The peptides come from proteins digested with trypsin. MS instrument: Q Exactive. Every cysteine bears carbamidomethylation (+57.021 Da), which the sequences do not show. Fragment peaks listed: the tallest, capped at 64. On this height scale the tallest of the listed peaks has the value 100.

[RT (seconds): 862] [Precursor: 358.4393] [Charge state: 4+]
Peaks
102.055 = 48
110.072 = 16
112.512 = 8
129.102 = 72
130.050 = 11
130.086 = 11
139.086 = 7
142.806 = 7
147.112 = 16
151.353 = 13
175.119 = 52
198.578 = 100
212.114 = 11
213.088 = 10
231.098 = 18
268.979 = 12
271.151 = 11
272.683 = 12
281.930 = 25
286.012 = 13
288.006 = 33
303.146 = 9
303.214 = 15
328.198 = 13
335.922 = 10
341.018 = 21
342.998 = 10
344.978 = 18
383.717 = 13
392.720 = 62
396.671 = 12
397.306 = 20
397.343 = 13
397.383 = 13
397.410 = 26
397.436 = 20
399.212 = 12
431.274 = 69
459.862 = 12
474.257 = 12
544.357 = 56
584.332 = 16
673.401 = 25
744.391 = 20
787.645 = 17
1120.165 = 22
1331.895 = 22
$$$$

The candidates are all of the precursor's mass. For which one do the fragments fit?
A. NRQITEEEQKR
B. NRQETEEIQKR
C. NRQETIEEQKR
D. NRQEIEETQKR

B: NRQETEEIQKR. Ion types: b and y; matched: 5 for A, 8 for B, 5 for C and 5 for D.

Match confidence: secure, 99%
Peak identities: 431.274 (y3), 392.720 (y6-18^2), 544.357 (y4), 175.119 (y1), 102.055 (Imm-E), 673.401 (y5), 303.214 (y2), 328.198 (y5-18^2), 272.683 (y4^2), 399.212 (b3), 271.151 (b2)